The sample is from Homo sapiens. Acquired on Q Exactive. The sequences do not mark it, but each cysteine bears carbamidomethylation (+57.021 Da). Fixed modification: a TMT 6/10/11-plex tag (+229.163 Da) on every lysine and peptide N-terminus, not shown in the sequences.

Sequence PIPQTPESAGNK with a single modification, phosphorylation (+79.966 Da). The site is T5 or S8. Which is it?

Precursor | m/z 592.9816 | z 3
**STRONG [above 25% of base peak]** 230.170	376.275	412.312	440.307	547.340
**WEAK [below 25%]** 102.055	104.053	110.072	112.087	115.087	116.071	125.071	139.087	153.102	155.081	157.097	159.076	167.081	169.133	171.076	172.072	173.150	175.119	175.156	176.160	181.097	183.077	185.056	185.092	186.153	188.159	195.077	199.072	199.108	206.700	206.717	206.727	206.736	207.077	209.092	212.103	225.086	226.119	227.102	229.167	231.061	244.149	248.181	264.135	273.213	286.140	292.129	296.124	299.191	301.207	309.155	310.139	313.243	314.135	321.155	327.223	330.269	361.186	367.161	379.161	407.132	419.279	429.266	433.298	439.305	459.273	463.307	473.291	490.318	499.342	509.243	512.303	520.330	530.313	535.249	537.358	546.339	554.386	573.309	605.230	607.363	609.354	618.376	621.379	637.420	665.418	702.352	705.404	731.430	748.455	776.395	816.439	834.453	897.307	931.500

ion(s): y5 at 705.404, y6 at 834.453 and y7 at 931.500 | fits: T5 | does not fit: S8. With the modification at T5, the peptide reads PIPQT(ph)PESAGNK.

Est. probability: 0.99
Labelled peaks: b2 = 440.307 | whole tag = 230.170 | y3 = 547.340 | y1 = 376.275 | a2 = 412.312 | b5-H3PO4 = 748.455 | y5 = 705.404 | y4 = 618.376 | int PE = 227.102 | b4 = 665.418 | int PE-CO = 199.108 | y2 = 490.318 | int PES-H2O = 296.124 | int SA = 159.076 | int PQ = 226.119 | int PES = 314.135 | int PQT(ph) = 407.132 | y6 = 834.453 | imm E = 102.055 | y6-H2O = 816.439 | y7 = 931.500 | int PE-H2O = 209.092 | y3-NH3 = 530.313 | y2-NH3 = 473.291 | int GN = 172.072 | a4 = 637.420 | b1 = 327.223 | b3 = 537.358